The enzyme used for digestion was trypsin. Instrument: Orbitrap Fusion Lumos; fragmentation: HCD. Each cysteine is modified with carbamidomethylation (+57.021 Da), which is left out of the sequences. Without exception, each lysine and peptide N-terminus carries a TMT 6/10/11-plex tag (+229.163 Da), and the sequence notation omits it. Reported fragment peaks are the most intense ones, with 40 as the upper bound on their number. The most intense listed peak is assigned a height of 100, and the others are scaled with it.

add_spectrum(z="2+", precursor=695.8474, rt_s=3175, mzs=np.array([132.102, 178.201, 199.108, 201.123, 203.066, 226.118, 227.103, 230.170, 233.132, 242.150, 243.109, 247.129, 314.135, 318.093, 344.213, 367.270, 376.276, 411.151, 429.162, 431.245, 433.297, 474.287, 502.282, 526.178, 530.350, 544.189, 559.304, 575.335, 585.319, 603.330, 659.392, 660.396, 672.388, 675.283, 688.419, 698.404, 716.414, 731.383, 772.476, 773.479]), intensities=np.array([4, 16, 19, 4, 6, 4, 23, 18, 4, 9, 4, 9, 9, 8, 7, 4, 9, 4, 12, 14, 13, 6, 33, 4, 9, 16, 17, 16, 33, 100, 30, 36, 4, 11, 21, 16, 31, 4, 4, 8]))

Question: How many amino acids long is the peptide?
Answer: Length: 11 residues.

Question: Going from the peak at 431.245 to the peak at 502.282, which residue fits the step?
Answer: The peaks are 71.037 apart, matching alanine (A) with residue mass 71.037.

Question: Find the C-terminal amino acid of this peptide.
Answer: L/I = leucine or isoleucine.

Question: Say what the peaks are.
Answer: y1 (132.102), PE-28 internal (199.108), SD internal (203.066), PE internal (227.103), intact tag (230.170), y2 (247.129), PES internal (314.135), SDD internal (318.093), b1 (344.213), PESD internal (429.162), b2 (431.245), a3 (474.287), b3 (502.282), PESDD internal (544.189), a4 (575.335), b4-18 (585.319), b4 (603.330), y6 (675.283), a5 (688.419), b5-18 (698.404), b5 (716.414)

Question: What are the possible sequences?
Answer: NSATIPESDDL
Probability: 0.99

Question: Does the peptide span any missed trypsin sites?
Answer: Missed sites: 0.

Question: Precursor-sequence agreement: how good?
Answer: Computed m/z 695.8486, giving -1.7 ppm error.